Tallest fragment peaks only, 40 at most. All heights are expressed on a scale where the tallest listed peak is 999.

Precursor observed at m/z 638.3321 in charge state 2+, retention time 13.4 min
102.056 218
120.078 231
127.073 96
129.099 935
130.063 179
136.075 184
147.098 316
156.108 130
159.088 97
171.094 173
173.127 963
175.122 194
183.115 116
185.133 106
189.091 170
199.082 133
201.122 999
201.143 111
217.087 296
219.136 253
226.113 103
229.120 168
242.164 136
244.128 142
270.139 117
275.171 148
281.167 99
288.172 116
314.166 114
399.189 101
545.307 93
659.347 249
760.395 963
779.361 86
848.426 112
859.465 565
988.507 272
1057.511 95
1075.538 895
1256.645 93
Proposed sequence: SLSEVTNEQIR [0.99]
Molecular formula: C52H90N16O21 | Calculated mass: 1274.6466 Da | Observed mass: 1274.650 Da
Matched peaks: imm E 102.056, a2 173.127, y1 175.122, b2-H2O 183.115, b2 201.122, int EV 229.120, b4-H2O 399.189, y4 545.307, y5 659.347, y6 760.395, y7 859.465, y8 988.507, y9 1075.538

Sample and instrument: For digestion, trypsin was used.